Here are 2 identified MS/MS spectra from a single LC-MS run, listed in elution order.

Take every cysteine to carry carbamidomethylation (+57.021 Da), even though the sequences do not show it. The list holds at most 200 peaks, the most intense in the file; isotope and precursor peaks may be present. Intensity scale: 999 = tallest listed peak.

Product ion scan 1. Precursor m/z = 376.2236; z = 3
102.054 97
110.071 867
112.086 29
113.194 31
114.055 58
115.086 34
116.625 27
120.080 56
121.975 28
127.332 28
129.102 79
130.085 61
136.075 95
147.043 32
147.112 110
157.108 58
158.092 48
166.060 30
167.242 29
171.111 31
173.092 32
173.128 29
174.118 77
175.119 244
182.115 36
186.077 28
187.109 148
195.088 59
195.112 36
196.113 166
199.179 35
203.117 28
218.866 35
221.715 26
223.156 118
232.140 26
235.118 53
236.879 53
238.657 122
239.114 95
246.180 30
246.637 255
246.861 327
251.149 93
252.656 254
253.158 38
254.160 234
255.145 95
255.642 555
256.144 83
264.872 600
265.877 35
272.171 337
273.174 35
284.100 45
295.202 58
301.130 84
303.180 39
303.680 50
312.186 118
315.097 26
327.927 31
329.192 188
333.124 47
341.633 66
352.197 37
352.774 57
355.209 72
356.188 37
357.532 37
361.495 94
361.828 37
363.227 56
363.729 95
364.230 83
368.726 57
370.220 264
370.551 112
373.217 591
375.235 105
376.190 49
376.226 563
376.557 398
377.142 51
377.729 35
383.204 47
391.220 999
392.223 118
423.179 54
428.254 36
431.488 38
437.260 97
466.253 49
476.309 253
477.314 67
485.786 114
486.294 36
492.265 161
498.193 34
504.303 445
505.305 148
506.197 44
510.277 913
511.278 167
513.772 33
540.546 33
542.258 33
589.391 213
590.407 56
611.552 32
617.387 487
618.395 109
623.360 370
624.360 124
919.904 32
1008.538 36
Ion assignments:
y1	175.119
y2	272.171
y3	373.217
y4	510.277
y4²⁺	255.642
y5	623.360
y5²⁺	312.186
y6²⁺	368.726
y7²⁺	437.260
y8²⁺	485.786
b2	254.160
b3	391.220
b3²⁺	196.113
b4	504.303
b4²⁺	252.656
b5	617.387
b7²⁺	428.254
y1-H2O	157.108
y1-NH3	158.092
y2-NH3	255.145
y3-H2O	355.209
y4-H2O	492.265
y4-H2O²⁺	246.637
y5-H2O²⁺	303.180
b3-H2O²⁺	187.109
b4-H2O	486.294
a3	363.227
a4	476.309
a5	589.391
precursor-H2O³⁺	370.220
precursor³⁺	376.226
int(HL-CO)	223.156
int(PH)	235.118
int(HT)	239.114
int(HL)	251.149
int(LHT)	352.197
immonium H	110.071
immonium R-NH3	112.086
b4²⁺+i	253.158
y4²⁺+i	256.144
y2+i	273.174
precursor-H2O³⁺+i	370.551
precursor³⁺+i	376.557
b3+i	392.223
a4+i	477.314
b4+i	505.305
y4+i	511.278
b5+i	618.395
y5+i	624.360
Sequence: RPHLLHTPR (confident)
Matched intensity: 72%
Bonds covered: 8 of 8
Source protein: Lysophospholipase D GDPD3 (GDPD3, Q7L5L3)
Protein's organism: Homo sapiens
Neutral mass: 1125.649 Da
Order taken from the database: none

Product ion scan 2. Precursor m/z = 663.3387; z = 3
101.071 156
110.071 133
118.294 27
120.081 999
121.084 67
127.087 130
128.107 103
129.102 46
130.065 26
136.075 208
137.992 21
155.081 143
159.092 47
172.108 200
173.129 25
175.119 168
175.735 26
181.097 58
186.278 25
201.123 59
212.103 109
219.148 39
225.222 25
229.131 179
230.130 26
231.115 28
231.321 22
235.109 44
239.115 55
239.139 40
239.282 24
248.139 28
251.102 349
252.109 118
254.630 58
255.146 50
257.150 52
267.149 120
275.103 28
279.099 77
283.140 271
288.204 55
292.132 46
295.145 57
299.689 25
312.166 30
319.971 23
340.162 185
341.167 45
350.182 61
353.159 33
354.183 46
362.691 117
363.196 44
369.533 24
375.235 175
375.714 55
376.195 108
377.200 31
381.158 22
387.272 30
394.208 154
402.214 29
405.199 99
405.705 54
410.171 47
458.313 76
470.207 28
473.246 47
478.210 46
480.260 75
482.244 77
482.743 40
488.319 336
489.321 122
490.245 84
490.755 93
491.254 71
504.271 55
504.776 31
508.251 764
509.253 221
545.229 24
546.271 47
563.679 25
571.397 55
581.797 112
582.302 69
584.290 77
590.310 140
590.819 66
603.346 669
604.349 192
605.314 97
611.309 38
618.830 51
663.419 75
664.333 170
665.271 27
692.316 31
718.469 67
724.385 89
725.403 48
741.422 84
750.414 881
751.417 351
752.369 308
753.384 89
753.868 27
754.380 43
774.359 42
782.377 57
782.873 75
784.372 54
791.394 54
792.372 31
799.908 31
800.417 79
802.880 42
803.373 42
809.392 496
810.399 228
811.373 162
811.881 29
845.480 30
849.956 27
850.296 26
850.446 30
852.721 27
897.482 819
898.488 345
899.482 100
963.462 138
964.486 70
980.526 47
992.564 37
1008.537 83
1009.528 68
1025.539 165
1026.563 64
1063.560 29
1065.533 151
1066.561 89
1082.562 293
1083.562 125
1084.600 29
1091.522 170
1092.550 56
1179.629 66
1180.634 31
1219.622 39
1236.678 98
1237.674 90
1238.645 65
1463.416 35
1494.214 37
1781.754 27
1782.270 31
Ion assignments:
y1	175.119
y2	288.204
y3	375.235
y4	488.319
y5	603.346
y6	750.414
y6²⁺	375.714
y7	897.482
y8	1025.539
y9	1082.562
y10	1179.629
y10²⁺	590.310
y11²⁺	618.830
b2	257.150
b3	394.208
b4	508.251
b4²⁺	254.630
b6	752.369
b7	809.392
b7²⁺	405.199
b9	963.462
b9²⁺	482.244
b10	1091.522
b10²⁺	546.271
y8-H2O²⁺	504.271
y9-NH3	1065.533
y10-NH3²⁺	581.797
y11-NH3	1219.622
b2-H2O	239.139
b3-H2O	376.195
b4-H2O	490.245
b7-H2O	791.394
b7-NH3	792.372
a1	128.107
int(GP-CO)	127.087
int(GP)	155.081
int(LS-CO)	173.129
int(LS)	201.123
int(NP)	212.103
int(TH)	239.115
int(HN)	252.109
int(FF-CO)	267.149
int(PGQ)	283.140
int(FF)	295.145
int(GPGQ)	340.162
int(THN)	353.159
int(FFD)	410.171
immonium Q	101.071
immonium H	110.071
immonium F	120.081
immonium F+i	121.084
int(GPGQ)+i	341.167
b3-H2O+i	377.200
b7²⁺+i	405.705
b9²⁺+i	482.743
y4+i	489.321
y8-H2O²⁺+i	504.776
b4+i	509.253
y10-NH3²⁺+i	582.302
y5+i	604.349
y6+i	751.417
b7+i	810.399
y7+i	898.488
y9+i	1083.562
y10+i	1180.634
Sequence: (ac)-ITHNPFGPGQFFDLSIR (confident)
Matched intensity: 68%
Bonds covered: 14 of 16
Source protein: Galectin-4 (LGALS4, P56470)
Protein's organism: Homo sapiens
Neutral mass: 1986.994 Da
Order taken from the database: I1-T2, P5-F6

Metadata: The sample was obtained from Homo sapiens. Protein cleavage by trypsin. The experiment used HCD for fragmentation.